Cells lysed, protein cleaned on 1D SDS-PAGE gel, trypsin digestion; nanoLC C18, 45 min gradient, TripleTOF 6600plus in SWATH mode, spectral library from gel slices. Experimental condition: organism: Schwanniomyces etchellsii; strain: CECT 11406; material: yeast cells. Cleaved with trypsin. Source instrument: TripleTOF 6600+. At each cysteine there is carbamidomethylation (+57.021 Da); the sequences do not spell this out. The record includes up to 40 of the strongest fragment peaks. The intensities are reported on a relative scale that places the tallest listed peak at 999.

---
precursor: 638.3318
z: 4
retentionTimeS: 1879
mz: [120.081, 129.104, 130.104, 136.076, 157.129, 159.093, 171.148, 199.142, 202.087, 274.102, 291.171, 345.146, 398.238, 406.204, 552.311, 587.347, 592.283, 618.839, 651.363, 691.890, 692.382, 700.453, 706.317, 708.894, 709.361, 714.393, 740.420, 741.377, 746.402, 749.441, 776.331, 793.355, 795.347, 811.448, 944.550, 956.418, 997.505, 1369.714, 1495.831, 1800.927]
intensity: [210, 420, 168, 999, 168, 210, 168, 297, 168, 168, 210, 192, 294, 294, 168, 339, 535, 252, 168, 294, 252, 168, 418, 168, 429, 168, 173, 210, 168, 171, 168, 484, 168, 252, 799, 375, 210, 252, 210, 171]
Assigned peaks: {"120.081": "Imm-F", "129.104": "y1-18", "136.076": "Imm-Y", "159.093": "Imm-W", "171.148": "a2", "199.142": "b2", "291.171": "y3", "345.146": "y6-17^2+", "406.204": "y4", "592.283": "y5", "651.363": "PHGFIV internal", "691.890": "b12^2+", "706.317": "y6", "776.331": "y7-17", "793.355": "y7", "944.550": "b8", "956.418": "y8", "1495.831": "b13"}
Peptide call: VVLFKELDPHGFIVYSNWDGSK
P(correct): 0.90
Calculated monoisotopic mass: 2549.2955 Da | Precursor mass error: +1.0 ppm | Explained intensity: 58% | Precursor neutral mass: 2549.298 Da | Residues the ladder does not order: L3-D8, P9-F12, G20-K22